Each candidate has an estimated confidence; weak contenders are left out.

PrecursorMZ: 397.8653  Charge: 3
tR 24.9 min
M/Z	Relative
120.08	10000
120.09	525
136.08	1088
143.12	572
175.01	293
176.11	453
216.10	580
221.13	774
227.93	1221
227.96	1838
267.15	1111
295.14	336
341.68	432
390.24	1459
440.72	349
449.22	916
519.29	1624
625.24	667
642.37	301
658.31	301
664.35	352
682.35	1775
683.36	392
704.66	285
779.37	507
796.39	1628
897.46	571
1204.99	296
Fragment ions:
imm(F) 120.08
imm(Y) 136.08
TN internal 216.10
a2 267.15
b2 295.14
y5++ 341.68
y3 390.24
y7-NH3++ 440.72
y7++ 449.22
y4 519.29
y5-H2O 664.35
y5 682.35
y6-NH3 779.37
y6 796.39
Sequence: FFTNYESRK (99%)
Mods: none | Chemical formula: C55H78N14O16 | Calculated mass: 1190.5720 Da | Error: +1.7 ppm | Matched intensity: 72% | Bonds covered: 5 of 8 | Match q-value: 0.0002 | Residues whose order the peaks leave open: S7-K9

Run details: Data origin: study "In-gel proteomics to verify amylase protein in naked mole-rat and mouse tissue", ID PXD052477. Organisms in this study: Mus musculus and Heterocephalus glaber. The proteins had been digested by trypsin. MS/MS on Orbitrap Exploris 480, fragmentation by HCD.